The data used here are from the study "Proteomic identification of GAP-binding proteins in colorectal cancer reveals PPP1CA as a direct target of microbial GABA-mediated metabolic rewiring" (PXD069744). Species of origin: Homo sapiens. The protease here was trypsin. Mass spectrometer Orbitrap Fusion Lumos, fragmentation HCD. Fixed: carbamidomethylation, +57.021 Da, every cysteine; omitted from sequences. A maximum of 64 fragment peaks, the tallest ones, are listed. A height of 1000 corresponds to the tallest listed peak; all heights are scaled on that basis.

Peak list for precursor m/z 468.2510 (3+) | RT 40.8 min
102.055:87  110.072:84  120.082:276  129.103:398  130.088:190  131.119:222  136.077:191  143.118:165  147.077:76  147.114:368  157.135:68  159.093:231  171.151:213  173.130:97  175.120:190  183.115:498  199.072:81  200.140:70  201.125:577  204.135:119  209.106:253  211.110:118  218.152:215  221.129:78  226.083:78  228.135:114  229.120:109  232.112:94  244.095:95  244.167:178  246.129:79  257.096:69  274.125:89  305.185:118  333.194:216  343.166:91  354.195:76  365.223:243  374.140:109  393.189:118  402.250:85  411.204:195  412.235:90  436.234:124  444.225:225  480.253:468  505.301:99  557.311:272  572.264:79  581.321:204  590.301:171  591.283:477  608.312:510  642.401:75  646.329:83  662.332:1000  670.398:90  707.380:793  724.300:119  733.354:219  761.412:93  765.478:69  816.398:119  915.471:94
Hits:
1) TRADLISEDVQR - 0.90
Modified residues: none; Elemental formula: C57H99N19O22; Calculated monoisotopic mass: 1401.7212 Da; Error: +7.1 ppm; Intensity explained: 11%; Bond coverage: 6 of 11; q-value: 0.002; Protein's organism: Homo sapiens; Precursor neutral mass: 1401.731 Da
Interpreted peaks: 557.311 (b5); 444.225 (b4); 733.354 (y6); 175.120 (y1); 670.398 (b6); 102.055 (imm. E); 402.250 (y3); 646.329 (y5); 642.401 (a6)